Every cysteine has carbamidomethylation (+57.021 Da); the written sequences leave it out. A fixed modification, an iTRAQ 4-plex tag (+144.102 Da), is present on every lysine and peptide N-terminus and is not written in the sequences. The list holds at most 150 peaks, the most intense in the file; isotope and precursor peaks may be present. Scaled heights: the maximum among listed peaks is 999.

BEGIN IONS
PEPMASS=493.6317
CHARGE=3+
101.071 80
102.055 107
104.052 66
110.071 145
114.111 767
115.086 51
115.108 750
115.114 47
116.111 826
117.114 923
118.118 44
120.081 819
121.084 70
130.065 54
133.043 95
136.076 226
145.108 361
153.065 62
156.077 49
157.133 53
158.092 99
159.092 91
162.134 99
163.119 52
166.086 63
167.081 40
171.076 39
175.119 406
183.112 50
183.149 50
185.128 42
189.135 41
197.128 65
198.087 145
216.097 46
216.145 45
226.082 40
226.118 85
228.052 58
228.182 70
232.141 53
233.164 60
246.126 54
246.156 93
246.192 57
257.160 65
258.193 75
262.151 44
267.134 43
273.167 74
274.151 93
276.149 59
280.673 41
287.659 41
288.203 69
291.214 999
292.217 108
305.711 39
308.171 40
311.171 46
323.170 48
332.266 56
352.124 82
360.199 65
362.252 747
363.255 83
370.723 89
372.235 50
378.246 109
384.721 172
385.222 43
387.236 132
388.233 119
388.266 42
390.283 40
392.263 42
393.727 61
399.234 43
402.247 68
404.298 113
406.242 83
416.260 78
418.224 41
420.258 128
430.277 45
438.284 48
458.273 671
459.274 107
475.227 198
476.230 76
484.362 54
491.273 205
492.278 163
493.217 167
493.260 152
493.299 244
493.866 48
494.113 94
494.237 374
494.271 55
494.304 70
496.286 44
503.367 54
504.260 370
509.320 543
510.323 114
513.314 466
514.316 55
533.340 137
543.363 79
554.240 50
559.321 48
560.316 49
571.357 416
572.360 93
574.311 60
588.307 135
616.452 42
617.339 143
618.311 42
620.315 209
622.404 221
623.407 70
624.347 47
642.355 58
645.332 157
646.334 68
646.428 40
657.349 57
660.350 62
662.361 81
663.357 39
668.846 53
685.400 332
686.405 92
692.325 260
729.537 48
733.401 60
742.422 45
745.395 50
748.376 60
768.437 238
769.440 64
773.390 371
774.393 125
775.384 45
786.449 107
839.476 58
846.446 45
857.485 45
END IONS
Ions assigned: 291.214 = y1 +K | 362.252 = y2 +A | 509.320 = y3 +F | 622.404 = y4 +L | 274.151 = b1 +E | 387.236 = b2 +L | 458.273 = b3 +A | 571.357 = b4 +L | 685.400 = b5 +N | 786.449 = b6 +T | 857.485 = b7 +A | 768.437 = b6-H2O | 839.476 = b7-H2O | 246.156 = a1 | 430.277 = a3 | 543.363 = a4 | 102.055 = Imm-E | 120.081 = Imm-F | 145.108 = intact tag | 114.111 = reporter | 115.108 = reporter | 115.114 = reporter | 116.111 = reporter | 117.114 = reporter | 118.118 = reporter iso1 | 121.084 = Imm-F iso1 | 292.217 = y1 iso1 | 363.255 = y2 iso1 | 459.274 = b3 iso1 | 510.323 = y3 iso1 | 572.360 = b4 iso1 | 623.407 = y4 iso1 | 686.405 = b5 iso1 | 769.440 = b6-H2O iso1
Suggested sequence: ELALNTALFAK (confidence 0.99)
Formula: C63[13C]6H115N15[15N]2O18
Theoretical neutral mass: 1477.8748 Da
Share of listed intensity explained: 49%
Bond coverage: 10 of 10
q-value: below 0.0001
Protein: Sorting nexin-1 (Snx1, Q9WV80)

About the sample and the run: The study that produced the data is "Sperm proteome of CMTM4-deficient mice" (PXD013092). Material from Mus musculus was analysed. For digestion, trypsin was used. The mass spectrometer used for acquisition was Q Exactive.